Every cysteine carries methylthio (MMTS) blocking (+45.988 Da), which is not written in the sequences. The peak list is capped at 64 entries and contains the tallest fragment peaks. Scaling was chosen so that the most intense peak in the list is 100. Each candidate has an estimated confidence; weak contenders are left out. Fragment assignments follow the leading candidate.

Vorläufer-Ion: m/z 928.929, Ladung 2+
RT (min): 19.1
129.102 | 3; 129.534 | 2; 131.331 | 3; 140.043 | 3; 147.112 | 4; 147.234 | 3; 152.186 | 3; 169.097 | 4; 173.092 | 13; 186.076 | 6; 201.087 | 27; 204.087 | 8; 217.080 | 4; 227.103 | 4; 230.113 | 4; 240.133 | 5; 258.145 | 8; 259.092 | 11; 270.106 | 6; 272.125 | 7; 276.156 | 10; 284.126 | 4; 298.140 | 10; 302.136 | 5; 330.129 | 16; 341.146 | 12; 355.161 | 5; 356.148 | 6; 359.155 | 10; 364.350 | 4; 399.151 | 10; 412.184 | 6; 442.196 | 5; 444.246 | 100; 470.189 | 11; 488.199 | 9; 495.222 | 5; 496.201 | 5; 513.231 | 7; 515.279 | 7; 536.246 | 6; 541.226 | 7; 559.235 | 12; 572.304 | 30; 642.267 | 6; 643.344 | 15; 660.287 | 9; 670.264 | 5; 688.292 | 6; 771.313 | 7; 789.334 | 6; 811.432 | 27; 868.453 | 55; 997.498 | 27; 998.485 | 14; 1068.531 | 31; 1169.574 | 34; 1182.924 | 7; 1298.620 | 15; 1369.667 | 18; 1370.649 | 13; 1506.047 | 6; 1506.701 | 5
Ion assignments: 147.112 is y1 +K, 276.156 is y2 +E, 444.246 is y4 +PA, 515.279 is y5 +A, 572.304 is y6 +G, 643.344 is y7 +A, 811.432 is y9 +PA, 868.453 is y10 +G, 997.498 is y11 +E, 1068.531 is y12 +A, 1169.574 is y13 +T, 1298.620 is y14 +E, 1369.667 is y15 +A, 201.087 is b2 +AE, 330.129 is b3 +E, 488.199 is b5 +SA, 559.235 is b6 +A, 789.334 is b8 +ET, 129.102 is y1-H2O, 258.145 is y2-H2O, 399.151 is b4-H2O, 470.189 is b5-H2O, 541.226 is b6-H2O, 670.264 is b7-H2O, 771.313 is b8-H2O, 173.092 is a2, 302.136 is a3, 169.097 is int(PA), 217.080 is int(ES), 230.113 is int(SAA), 240.133 is int(PAA), 259.092 is int(EE), 272.125 is int(AAE), 284.126 is int(EGP), 298.140 is int(PAE), 355.161 is int(AEGP), 359.155 is int(ESAA)
Putative peptide: AEESAAETAEGPAAGAPAEK - firm, 99%
Formula: C76H121N21O33
Share of listed intensity explained: 78%
Source protein: Flightin (LOC103508322, A0A1S3D116)
Protein positions: 20-39
Taxon: Diaphorina citri
Observed mass: 1855.843 Da
Order taken from the database: A1-E2, S4-A5, P12-A13, P17-A18

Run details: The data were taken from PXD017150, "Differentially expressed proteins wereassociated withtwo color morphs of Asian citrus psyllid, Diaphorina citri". The biological material was derived from Diaphorina citri. The peptides come from proteins digested with trypsin. Instrument used: Q Exactive.